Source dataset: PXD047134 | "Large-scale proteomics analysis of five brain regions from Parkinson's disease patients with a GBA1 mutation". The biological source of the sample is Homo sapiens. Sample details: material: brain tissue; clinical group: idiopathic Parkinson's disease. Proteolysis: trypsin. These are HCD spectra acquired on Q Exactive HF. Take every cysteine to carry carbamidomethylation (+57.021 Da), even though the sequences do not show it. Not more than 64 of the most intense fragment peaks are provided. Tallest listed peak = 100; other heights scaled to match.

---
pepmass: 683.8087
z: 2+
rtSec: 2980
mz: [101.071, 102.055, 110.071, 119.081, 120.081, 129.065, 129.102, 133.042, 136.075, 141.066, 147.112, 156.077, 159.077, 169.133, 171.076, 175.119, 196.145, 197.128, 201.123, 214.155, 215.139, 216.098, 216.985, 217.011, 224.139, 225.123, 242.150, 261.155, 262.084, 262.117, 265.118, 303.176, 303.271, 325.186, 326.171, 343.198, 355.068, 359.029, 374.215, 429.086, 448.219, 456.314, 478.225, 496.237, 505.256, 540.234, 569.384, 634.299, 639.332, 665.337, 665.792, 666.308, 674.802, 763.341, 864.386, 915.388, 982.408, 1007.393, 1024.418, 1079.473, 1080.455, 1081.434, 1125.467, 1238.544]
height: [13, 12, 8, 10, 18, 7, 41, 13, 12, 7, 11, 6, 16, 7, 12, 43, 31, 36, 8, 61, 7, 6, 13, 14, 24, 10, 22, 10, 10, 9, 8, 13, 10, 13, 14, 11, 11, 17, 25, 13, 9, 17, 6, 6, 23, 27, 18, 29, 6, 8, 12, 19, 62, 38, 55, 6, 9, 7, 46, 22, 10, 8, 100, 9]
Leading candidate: QLTCTEEMAQR
Posterior probability: 99%
Modifications: only the fixed ones | Mass error: +0.8 ppm | Backbone bonds with an ion: 10 of 10 | Neutral mass: 1365.603 Da | Residues whose order the peaks leave open: none
Fragment matches:
101.07	a1+
102.06	imm(E)
133.04	imm(C(cam))
175.12	y1+
197.13	int LT-H2O
214.16	a2+
215.14	int LT
224.14	b2-H2O+
225.12	b2-NH3+
242.15	b2+
262.08	int TC
303.18	y2+
325.19	b3-H2O+
326.17	b3-NH3+
343.20	b3+
374.22	y3+
505.26	y4+
634.30	y5+
674.80	p-H2O++
763.34	y6+
864.39	y7+
1007.39	y8-NH3+
1024.42	y8+
1125.47	y9+
1238.54	y10+